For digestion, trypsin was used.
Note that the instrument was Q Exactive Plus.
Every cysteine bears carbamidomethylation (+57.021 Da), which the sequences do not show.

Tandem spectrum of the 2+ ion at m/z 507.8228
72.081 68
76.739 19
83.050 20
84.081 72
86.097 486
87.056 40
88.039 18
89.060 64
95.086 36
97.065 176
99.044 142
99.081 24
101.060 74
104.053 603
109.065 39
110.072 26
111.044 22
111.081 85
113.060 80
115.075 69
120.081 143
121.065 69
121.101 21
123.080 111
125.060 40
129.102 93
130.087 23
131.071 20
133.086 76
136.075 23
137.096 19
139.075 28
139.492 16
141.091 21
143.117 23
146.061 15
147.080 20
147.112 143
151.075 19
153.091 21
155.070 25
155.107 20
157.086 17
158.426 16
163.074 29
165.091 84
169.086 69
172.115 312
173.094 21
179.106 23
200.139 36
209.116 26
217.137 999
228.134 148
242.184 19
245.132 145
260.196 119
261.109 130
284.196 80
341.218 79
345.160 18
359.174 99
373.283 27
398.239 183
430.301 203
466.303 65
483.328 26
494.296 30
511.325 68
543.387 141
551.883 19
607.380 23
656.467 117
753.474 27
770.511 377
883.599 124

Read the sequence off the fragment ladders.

Since the precursor at m/z 507.8228 has charge 2+, its neutral mass is 1013.631 Da.

y fragments, read from the C-terminus, starting with one water and one proton (19.018):
y1 147.112: +128.094 = K
y2 260.196: +113.084 = L/I
y3 373.283: +113.087 = L/I
y4 430.301: +57.018 = G
y5 543.387: +113.086 = L/I
y6 656.467: +113.080 = L/I
y7 770.511: +114.044 = N
y8 883.599: +113.088 = L/I
Difference between MH+ and the last y ion: 131.04 = M

b series from the N-terminal end, starting value H+ (1.007):
b2 245.132: +244.125 = a gap consistent with F + P, or L/I + M
b3 359.174: +114.042 = N

The peptide assignment is MLNLLGILK, for which the calculated mass is 1013.631 Da. The mass differences alone cannot distinguish L from I.

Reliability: 99%
Peak identities: 84.081 immonium K-NH3, 86.097 immonium L/I, 87.056 immonium N, 104.053 immonium M, 129.102 y1-H2O, 130.087 y1-NH3, 147.112 y1, 200.139 internal LN-CO, 217.137 a2, 228.134 internal LN, 242.184 y2-H2O, 245.132 b2, 260.196 y2, 284.196 internal LLG, 341.218 internal LNL, 359.174 b3, 373.283 y3, 398.239 internal NLLG, 430.301 y4, 543.387 y5, 656.467 y6, 770.511 y7, 883.599 y8